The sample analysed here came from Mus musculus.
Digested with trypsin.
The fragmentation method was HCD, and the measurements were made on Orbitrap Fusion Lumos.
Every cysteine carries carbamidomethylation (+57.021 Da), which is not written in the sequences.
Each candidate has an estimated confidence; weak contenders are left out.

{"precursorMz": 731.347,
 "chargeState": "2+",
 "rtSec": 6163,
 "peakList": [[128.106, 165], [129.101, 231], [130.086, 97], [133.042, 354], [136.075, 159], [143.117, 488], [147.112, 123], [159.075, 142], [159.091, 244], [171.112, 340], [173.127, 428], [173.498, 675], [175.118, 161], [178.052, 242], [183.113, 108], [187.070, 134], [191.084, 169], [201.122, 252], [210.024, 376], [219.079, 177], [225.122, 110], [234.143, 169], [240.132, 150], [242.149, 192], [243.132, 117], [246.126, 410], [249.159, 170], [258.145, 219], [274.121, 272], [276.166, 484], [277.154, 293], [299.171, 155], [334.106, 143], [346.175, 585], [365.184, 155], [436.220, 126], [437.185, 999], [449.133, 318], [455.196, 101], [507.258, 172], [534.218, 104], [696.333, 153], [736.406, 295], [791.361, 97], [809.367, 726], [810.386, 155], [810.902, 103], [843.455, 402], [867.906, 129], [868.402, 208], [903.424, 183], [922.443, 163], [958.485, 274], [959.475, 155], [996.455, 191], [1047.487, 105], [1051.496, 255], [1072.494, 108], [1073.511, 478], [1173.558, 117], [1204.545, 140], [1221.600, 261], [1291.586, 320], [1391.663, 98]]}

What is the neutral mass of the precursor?
M = (m/z − 1.00728) × 2 = 1460.679 Da.

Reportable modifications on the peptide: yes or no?
No reportable modification.

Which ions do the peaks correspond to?
  143.117 a2
  171.112 b2
  175.118 y1
  240.132 b3-H2O
  258.145 b3
  276.166 y2
  334.106 internal-SMD
  449.133 internal-SMDD
  843.455 y7
  958.485 y8
  1073.511 y9
  1204.545 y10
  1291.586 y11

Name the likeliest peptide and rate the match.
* AVSMDDIPIEDTR: confident

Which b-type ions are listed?
b2 and b3.